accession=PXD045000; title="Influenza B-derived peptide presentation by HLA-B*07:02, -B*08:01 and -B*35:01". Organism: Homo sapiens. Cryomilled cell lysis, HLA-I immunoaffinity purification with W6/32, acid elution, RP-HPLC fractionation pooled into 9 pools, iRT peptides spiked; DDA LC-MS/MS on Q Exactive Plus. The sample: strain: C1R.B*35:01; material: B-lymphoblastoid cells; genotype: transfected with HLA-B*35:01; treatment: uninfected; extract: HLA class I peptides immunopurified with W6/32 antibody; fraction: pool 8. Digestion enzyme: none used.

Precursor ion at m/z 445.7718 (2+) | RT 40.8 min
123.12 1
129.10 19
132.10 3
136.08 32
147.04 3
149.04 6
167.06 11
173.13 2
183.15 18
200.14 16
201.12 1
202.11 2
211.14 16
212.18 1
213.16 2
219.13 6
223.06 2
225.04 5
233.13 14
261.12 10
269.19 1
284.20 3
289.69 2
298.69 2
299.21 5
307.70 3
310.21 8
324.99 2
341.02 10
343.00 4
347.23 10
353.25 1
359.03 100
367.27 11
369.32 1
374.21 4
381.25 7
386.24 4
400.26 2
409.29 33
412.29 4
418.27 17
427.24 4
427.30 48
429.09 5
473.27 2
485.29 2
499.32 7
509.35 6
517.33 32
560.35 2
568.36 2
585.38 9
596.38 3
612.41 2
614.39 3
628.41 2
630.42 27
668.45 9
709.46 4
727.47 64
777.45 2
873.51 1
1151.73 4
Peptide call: YPLVAKSL
Match probability: 0.99
Modified residues: none
Monoisotopic mass: 889.5273 Da
Precursor error: +2.0 ppm
Cleavages seen: 7 of 7
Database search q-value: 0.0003
Precursor neutral mass: 889.529 Da
Ions assigned:
* 132.10 = y1
* 136.08 = Imm-Y
* 201.12 = y2-H2O
* 219.13 = y2
* 233.13 = a2
* 261.12 = b2
* 284.20 = internal-LVA
* 299.21 = internal-VAK
* 310.21 = internal-PLV
* 347.23 = y3
* 374.21 = b3
* 381.25 = internal-PLVA
* 386.24 = internal-VAKS
* 400.26 = y4-H2O
* 412.29 = internal-LVAK
* 418.27 = y4
* 473.27 = b4
* 499.32 = y5-H2O
* 509.35 = internal-PLVAK
* 517.33 = y5
* 596.38 = internal-PLVAKS
* 612.41 = y6-H2O
* 630.42 = y6
* 709.46 = y7-H2O
* 727.47 = y7